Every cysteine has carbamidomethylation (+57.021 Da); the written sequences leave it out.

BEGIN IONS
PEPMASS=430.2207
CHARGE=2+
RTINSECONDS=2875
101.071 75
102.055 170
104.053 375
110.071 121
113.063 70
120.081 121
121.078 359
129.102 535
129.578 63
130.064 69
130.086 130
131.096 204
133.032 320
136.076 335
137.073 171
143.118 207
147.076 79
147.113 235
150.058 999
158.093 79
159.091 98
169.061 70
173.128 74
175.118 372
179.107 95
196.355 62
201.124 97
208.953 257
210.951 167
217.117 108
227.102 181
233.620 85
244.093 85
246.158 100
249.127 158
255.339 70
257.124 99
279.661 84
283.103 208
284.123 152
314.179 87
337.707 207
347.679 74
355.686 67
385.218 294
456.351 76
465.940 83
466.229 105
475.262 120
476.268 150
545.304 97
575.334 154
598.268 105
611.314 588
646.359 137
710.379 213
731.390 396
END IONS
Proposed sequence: KGQAPEVM, 0.95
Modifications: none
Chemical formula: C36H62N10O12S
Calculated mass: 858.4269 Da
Precursor mass error: -0.1 ppm
Explained intensity: 30%
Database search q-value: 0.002
Source protein: Carbonic anhydrase (LOC112284757, A0A2K1KBP3)
Protein positions: 121-128
Species: Physcomitrium patens
Measured neutral mass: 858.427 Da
Residues whose order the peaks leave open: K1-Q3, P5-E6
Fragment assignments: {"150.058": "y1", "611.314": "b6", "104.053": "imm M", "385.218": "b4", "710.379": "b7", "102.055": "imm E", "249.127": "y2", "257.124": "internal GQA", "314.179": "b3", "101.071": "imm Q"}

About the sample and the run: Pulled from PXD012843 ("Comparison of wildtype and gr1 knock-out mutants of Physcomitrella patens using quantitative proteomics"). The sample material stems from Physcomitrium patens. Enzymatic digestion was performed using trypsin. Note that the data were acquired on Q Exactive with HCD fragmentation.